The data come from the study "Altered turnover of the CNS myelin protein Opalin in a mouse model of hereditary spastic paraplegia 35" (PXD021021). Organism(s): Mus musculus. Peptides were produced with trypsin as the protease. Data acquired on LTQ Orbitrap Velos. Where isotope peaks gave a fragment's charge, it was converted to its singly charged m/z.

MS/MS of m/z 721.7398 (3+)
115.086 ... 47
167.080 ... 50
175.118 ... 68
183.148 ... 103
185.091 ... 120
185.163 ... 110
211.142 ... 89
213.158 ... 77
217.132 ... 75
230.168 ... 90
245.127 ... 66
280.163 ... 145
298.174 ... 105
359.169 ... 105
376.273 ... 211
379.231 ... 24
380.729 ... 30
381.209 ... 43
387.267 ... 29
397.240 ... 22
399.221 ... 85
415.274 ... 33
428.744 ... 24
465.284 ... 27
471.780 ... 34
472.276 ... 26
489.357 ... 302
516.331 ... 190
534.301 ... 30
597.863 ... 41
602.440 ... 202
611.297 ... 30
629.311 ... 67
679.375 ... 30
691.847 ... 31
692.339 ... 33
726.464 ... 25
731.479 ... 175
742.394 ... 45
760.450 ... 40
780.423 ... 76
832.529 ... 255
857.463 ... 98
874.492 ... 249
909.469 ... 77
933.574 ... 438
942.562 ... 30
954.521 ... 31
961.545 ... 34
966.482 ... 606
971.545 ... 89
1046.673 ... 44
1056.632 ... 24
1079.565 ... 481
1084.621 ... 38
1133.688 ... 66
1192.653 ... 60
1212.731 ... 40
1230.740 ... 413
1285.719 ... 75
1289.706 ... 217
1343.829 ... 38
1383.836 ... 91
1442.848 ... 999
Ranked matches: {"TGK(tmt)PFNPLLGETYELVR": 0.99}
Mods: a TMT 6/10/11-plex tag on K3 | Theoretical neutral mass: 2162.1938 Da | Explained intensity: 35% | Bond coverage: 11 of 16 | Protein match: Oxysterol-binding protein-related protein 1 (Osbpl1a, Q91XL9) | Location: 621-637 | Taxon: Mus musculus | Precursor neutral mass: 2162.198 Da
Ion assignments:
- y1, 175.118
- whole tag, 230.168
- int. PFN, 359.169
- b5(2+), 380.729
- y3, 387.267
- b6-H2O(2+), 428.744
- b3, 516.331
- b8-NH3(2+), 534.301
- y5, 679.375
- b5, 760.450
- y6, 780.423
- b6-NH3, 857.463
- b6, 874.492
- y7, 909.469
- b7-NH3, 954.521
- y8, 966.482
- b7, 971.545
- a8, 1056.632
- y9, 1079.565
- b8, 1084.621
- y10, 1192.653
- y11, 1289.706